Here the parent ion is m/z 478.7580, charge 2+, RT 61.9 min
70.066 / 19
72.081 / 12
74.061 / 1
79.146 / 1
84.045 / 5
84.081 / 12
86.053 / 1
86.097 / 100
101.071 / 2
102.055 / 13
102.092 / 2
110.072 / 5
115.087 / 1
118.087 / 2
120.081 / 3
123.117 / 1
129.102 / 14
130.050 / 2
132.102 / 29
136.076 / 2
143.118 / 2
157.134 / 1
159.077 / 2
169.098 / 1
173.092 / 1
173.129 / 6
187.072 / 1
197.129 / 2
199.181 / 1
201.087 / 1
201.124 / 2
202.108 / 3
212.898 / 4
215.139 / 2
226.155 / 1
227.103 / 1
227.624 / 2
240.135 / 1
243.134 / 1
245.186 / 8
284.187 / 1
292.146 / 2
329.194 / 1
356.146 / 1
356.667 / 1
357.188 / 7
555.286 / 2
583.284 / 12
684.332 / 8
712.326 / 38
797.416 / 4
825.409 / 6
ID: REAPEELL
Reliability: fairly high
PTMs: none
Mass error: +4.2 ppm
Share of listed intensity explained: 74%
Bonds covered: 5 of 7
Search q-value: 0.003
Protein: Transducin beta-like protein 3 (TBL3, Q12788)
Position in protein: 741-748
Measured neutral mass: 955.501 Da
Annotated peaks: 70.066 immonium P, 84.045 immonium E-H2O, 86.097 immonium L/I, 102.055 immonium E, 132.102 y1, 169.098 int(AP), 173.092 int(EA-CO), 201.087 int(EA), 215.139 int(EL-CO), 227.103 int(PE), 227.624 b4 2+, 243.134 int(EL), 245.186 y2, 292.146 b5 2+, 329.194 a3, 356.146 int(PEE), 356.667 b6 2+, 357.188 b3, 555.286 a5, 583.284 b5, 684.332 a6, 712.326 b6, 797.416 a7, 825.409 b7

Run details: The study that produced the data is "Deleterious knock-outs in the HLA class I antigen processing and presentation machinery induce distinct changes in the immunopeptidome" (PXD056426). Taxonomy: Homo sapiens. The analysis was done without digesting the sample with a protease. Mass spectrometer: Q Exactive HF. Fragmentation method: HCD.